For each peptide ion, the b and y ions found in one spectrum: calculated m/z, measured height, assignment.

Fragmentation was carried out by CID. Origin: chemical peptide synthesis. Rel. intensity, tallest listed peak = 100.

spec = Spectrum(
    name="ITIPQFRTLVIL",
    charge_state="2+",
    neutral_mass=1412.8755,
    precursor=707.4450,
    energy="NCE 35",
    masses=[585.356, 1169.704, 641.898, 543.837, 1086.667, 600.379, 1070.636, 245.186, 535.821, 856.504, 344.254, 714.487, 861.556, 957.552, 1199.751, 558.386, 650.903, 479.279, 495.311, 989.614, 1282.788],
    heights=[100, 82, 81, 75, 74, 34, 22, 18, 12, 5, 4, 4, 4, 4, 4, 3, 3, 1, 1, 1, 1],
    label=["b10^2+", "b10", "b11^2+", "y9^2+", "y9", "y10^2+", "b9", "y2", "b9^2+", "b7", "y3", "y6", "y7", "b8", "y10", "y5", "y11^2+", "b8^2+", "y8^2+", "y8", "b11"]
)

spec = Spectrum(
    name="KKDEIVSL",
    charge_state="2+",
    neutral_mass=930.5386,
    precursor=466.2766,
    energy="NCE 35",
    masses=[713.419, 219.134, 400.729, 614.351, 800.451, 357.213, 318.202, 803.451, 372.224, 501.267, 431.286, 257.197, 560.329],
    heights=[100, 65, 29, 19, 12, 8, 7, 7, 6, 4, 3, 2, 2],
    label=["b6", "y2", "b7^2+", "b5", "b7", "b6^2+", "y3", "y7", "b3", "b4", "y4", "b2", "y5"]
)

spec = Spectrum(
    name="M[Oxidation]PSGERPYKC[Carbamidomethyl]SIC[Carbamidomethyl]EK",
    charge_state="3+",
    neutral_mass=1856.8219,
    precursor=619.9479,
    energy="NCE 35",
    masses=[807.374, 592.776, 856.365, 763.858, 611.771, 796.333, 245.095, 670.826, 636.302, 735.347, 398.670, 436.186, 518.192, 531.755, 549.270, 791.844, 389.149],
    heights=[100, 74, 67, 62, 33, 14, 12, 10, 7, 7, 5, 5, 5, 5, 5, 5, 2],
    label=["y13^2+", "y9^2+", "b14^2+", "y12^2+", "b10^2+", "y6", "b2", "y10^2+", "y5", "y11^2+", "y6^2+", "y3", "b5", "b9^2+", "y4", "b13^2+", "b4"]
)

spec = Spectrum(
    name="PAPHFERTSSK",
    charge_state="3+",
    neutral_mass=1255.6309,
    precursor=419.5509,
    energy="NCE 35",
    masses=[544.778, 580.296, 169.097, 496.251, 427.722, 555.770, 854.437],
    heights=[100, 12, 8, 7, 3, 3, 2],
    label=["y9^2+", "y10^2+", "b2", "y8^2+", "y7^2+", "b10^2+", "y7"]
)

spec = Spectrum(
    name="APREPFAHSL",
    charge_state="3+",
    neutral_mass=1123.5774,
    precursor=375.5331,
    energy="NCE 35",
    masses=[527.277, 336.179, 427.230, 454.241, 478.751, 349.685, 276.150, 497.249, 574.298, 227.624, 219.134, 671.351, 551.294, 214.119, 356.193, 169.097, 132.102],
    heights=[100, 97, 37, 36, 20, 17, 16, 16, 12, 11, 6, 5, 4, 3, 3, 2, 1],
    label=["y9^2+", "y6^2+", "y4", "b4", "y8^2+", "b6^2+", "b5^2+", "b9^2+", "y5", "b4^2+", "y2", "y6", "b5", "y4^2+", "y3", "b2", "y1"]
)

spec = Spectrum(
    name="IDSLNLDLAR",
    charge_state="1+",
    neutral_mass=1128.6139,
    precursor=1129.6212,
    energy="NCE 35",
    masses=[901.510, 359.240, 884.472, 656.361, 474.267, 543.277, 587.351, 771.388],
    heights=[100, 9, 3, 2, 1, 1, 1, 1],
    label=["y8", "y3", "b8", "b6", "y4", "b5", "y5", "b7"]
)

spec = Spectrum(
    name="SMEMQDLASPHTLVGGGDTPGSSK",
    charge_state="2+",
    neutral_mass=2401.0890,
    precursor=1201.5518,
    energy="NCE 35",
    masses=[1409.702, 862.390, 1496.734, 1540.713, 576.299, 961.458, 1826.805, 1567.771, 475.251, 1175.590, 1680.855, 1027.994, 1074.543, 1312.649, 1441.645, 1927.852, 962.474, 1328.561, 993.402, 1227.513, 805.369, 840.931, 1092.516, 722.248, 906.370, 1597.735, 1795.882, 748.347, 1158.036, 835.332, 898.445, 1084.983, 705.355, 1128.499, 1654.756, 1711.778, 479.163, 607.221, 691.326, 964.430, 378.198, 656.828, 770.860, 827.882, 1012.956, 1090.454, 799.371],
    heights=[100, 71, 60, 49, 40, 32, 32, 29, 28, 28, 22, 21, 20, 20, 19, 18, 16, 15, 12, 12, 10, 10, 10, 9, 8, 8, 8, 7, 7, 6, 6, 6, 5, 5, 5, 4, 3, 3, 3, 3, 2, 2, 2, 2, 2, 2, 1],
    label=["y15", "y10", "y16", "b14", "y6", "y11", "b18", "y17", "y5", "y13", "y18", "y21^2+", "y12", "y14", "b13", "b19", "y20^2+", "b12", "b9", "b11", "y9", "y18^2+", "y22^2+", "b6", "b8", "b15", "y19", "y8", "y23^2+", "b7", "y19^2+", "b22^2+", "y15^2+", "b23^2+", "b16", "b17", "b4", "b5", "y7", "b19^2+", "y4", "y14^2+", "b14^2+", "b16^2+", "b20^2+", "b10", "b15^2+"]
)

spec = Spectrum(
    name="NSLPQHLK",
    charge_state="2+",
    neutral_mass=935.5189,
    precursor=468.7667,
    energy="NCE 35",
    masses=[622.367, 315.166, 735.451, 368.229, 412.219, 202.082, 822.483, 677.337, 790.421, 397.256, 260.197, 147.113, 263.161, 311.687, 525.314, 395.714],
    heights=[100, 29, 17, 12, 11, 10, 10, 9, 7, 5, 4, 3, 3, 3, 2, 1],
    label=["y5", "b3", "y6", "y6^2+", "b4", "b2", "y7", "b6", "b7", "y3", "y2", "y1", "y4^2+", "y5^2+", "y4", "b7^2+"]
)

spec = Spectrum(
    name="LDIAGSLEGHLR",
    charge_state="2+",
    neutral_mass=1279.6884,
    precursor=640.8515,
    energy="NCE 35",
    masses=[868.464, 526.796, 939.501, 482.283, 611.326, 724.410, 470.261, 811.442, 584.309, 342.202, 425.262, 434.735, 288.203, 856.441, 1106.584, 993.500, 413.239, 799.420, 229.118, 557.293, 670.377, 1052.585, 497.254, 553.796, 406.225, 1167.612],
    heights=[100, 87, 46, 41, 41, 30, 28, 28, 21, 13, 13, 13, 12, 12, 11, 10, 8, 7, 5, 5, 5, 5, 4, 4, 3, 1],
    label=["y8", "y10^2+", "y9", "y4", "y5", "y6", "b5", "y7", "y11^2+", "b3", "y3", "y8^2+", "y2", "b9", "b11", "b10", "b4", "b8", "b2", "b6", "b7", "y10", "b10^2+", "b11^2+", "y7^2+", "y11"]
)

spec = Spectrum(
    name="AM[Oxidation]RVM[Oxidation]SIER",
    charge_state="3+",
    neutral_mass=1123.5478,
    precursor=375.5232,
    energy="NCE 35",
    masses=[354.662, 504.278, 527.263, 453.745, 311.146, 304.162, 175.119, 417.246, 474.249, 326.160, 651.313, 237.628, 411.204, 475.725, 188.094, 219.080, 209.126, 252.642, 621.285],
    heights=[100, 35, 28, 26, 21, 13, 9, 8, 7, 5, 5, 4, 3, 3, 2, 2, 1, 1, 1],
    label=["b6^2+", "y4", "y8^2+", "y7^2+", "b5^2+", "y2", "y1", "y3", "b4", "y5^2+", "y5", "b4^2+", "b7^2+", "b8^2+", "b3^2+", "b2", "y3^2+", "y4^2+", "b5"]
)